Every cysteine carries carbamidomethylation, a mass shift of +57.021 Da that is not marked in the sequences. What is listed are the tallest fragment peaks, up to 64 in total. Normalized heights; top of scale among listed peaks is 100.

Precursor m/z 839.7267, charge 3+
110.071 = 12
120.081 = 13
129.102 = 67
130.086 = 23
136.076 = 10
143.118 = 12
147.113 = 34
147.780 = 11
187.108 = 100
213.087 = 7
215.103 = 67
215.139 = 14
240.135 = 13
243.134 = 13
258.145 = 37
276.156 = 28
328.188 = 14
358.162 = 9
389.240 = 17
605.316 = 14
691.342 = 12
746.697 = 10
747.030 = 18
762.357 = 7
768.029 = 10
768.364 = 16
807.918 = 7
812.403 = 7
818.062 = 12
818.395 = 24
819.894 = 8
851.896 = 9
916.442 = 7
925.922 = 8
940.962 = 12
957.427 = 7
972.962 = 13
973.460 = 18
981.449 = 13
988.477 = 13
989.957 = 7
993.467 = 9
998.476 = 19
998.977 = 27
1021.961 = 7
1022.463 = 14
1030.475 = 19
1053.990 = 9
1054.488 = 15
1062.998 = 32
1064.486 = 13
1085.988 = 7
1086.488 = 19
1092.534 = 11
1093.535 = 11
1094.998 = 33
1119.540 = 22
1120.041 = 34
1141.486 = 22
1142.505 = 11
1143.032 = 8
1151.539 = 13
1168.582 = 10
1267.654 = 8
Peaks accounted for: no ion series assigned
Top hit: unassigned

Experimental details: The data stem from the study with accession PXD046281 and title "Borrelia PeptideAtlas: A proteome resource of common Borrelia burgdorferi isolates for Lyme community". Derived from Borreliella burgdorferi.